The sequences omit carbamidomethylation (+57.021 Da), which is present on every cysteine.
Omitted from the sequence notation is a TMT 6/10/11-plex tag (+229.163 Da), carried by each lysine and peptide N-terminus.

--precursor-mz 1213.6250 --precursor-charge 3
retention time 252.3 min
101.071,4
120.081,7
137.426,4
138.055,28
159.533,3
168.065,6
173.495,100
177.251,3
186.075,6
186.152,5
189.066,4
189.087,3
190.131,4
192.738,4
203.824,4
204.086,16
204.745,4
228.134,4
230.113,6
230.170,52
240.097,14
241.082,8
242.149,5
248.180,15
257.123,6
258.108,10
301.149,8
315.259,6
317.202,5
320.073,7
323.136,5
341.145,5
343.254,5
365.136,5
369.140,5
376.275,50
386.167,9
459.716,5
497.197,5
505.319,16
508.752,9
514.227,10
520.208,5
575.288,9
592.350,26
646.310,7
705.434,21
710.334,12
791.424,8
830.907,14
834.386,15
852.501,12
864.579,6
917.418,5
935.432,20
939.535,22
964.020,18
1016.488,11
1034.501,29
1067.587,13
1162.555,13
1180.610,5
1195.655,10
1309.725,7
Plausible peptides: {"SEEMQTVQQEQLLQETQALQQSFLSEK": 0.99}
Modified residues: only the fixed ones
Molecular formula: C150[13C]8H258N38[15N]2O55S
Explained intensity: 48%
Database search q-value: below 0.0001
Ion assignments: 101.071 -> imm(Q); 120.081 -> imm(F); 230.170 -> intact tag; 301.149 -> int TQA; 317.202 -> b1; 376.275 -> y1; 386.167 -> int QQE; 505.319 -> y2; 514.227 -> int QQEQ; 575.288 -> b3; 592.350 -> y3; 705.434 -> y4; 834.386 -> b5; 852.501 -> y5; 917.418 -> b6-H2O; 935.432 -> b6; 939.535 -> y6; 1016.488 -> b7-H2O; 1034.501 -> b7; 1067.587 -> y7; 1162.555 -> b8; 1195.655 -> y8

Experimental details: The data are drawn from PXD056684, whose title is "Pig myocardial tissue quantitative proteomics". Sample organism: Sus scrofa domesticus. Conditions of this sample: strain: Large White; material: myocardial tissue. Peptides were generated by digestion with trypsin. The spectra come from Orbitrap Fusion, and fragmentation was by HCD.